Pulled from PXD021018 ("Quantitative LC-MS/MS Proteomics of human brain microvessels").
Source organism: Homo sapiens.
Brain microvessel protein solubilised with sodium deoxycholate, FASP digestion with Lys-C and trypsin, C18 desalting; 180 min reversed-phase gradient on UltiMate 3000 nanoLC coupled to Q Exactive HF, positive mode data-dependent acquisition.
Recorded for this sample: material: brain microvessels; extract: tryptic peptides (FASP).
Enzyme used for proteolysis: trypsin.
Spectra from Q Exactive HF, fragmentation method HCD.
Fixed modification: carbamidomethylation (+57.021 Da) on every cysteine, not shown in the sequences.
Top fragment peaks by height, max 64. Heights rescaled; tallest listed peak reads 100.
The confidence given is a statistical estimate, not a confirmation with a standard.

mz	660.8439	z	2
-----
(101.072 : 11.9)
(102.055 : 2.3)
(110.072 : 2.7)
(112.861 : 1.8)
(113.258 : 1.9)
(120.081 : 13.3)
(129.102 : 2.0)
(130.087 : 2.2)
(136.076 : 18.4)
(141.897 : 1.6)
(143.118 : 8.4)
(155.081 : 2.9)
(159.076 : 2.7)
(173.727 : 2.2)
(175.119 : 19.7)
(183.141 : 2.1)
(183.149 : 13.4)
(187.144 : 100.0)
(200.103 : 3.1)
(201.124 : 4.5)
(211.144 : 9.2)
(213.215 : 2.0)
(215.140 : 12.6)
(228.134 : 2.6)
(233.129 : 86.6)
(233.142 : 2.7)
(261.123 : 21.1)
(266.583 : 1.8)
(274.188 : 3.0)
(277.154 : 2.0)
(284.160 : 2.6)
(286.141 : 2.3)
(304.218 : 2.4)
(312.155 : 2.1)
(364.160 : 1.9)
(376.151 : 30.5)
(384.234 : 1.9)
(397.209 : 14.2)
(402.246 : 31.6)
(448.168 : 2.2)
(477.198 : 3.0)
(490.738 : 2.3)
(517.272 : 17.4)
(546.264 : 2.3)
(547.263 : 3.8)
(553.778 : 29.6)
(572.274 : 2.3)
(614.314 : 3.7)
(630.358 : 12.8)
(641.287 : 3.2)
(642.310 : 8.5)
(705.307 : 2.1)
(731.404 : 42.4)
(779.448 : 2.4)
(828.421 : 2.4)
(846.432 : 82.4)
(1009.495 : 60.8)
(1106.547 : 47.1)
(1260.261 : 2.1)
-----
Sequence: TLPYDTLDQVR
Estimated confidence: confident, 99%
Chemical formula: C58H93N15O20 | Protein match: NADH-ubiquinone oxidoreductase 75 kDa subunit, mitochondrial (NDUFS1, P28331) | Organism: Homo sapiens | Measured neutral mass: 1319.673 Da | Specificity: one end was not made by the enzyme
Peak labels:
mz,ion
175.12,y1
274.19,y2
402.25,y3
517.27,y4
630.36,y5
731.40,y6
846.43,y7
1009.50,y8
1106.55,y9
553.78,y9(2+)
215.14,b2
384.23,y3-18
828.42,y7-18
572.27,b5-18
187.14,a2
183.15,internal LP-28
211.14,internal LP
228.13,internal QV
233.13,internal PY-28
261.12,internal PY
376.15,internal PYD
477.20,internal PYDT
705.31,internal PYDTLD
101.07,Imm-Q
136.08,Imm-Y